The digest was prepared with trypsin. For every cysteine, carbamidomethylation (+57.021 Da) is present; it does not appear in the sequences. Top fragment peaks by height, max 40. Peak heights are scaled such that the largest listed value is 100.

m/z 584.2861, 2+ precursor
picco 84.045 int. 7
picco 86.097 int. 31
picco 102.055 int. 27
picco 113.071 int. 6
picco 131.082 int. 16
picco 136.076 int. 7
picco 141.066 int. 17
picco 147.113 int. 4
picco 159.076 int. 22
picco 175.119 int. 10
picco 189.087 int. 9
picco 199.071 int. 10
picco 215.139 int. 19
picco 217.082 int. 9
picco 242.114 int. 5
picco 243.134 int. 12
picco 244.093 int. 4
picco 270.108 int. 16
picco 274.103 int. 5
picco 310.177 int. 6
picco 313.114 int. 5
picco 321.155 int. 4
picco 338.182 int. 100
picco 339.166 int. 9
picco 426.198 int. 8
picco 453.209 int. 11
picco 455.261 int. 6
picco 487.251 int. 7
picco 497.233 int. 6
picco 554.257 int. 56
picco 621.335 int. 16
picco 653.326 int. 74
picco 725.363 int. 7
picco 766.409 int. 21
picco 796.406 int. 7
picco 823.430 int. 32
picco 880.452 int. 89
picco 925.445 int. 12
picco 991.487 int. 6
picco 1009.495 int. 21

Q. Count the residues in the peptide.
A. The peptide has 11 residues.

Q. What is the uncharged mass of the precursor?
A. Taking the proton mass 1.00728 off the m/z and then multiplying by 2 gives 1166.558 Da.

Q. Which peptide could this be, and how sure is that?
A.
* ASEGGLVTDYR, 99%

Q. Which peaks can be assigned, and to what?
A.
338.182  y2
880.452  y8
653.326  y5
554.257  y4
823.430  y7
86.097  immonium L/I
102.055  immonium E
159.076  b2
1009.495  y9
766.409  y6
141.066  b2-H2O
131.082  a2
270.108  b3-H2O
453.209  y3
175.119  y1
199.071  int SE-H2O
189.087  int SE-CO
217.082  int SE
84.045  immonium E-H2O
136.076  immonium Y
497.233  b6-H2O
991.487  y9-H2O
274.103  int SEG
244.093  int EGG
321.155  y2-NH3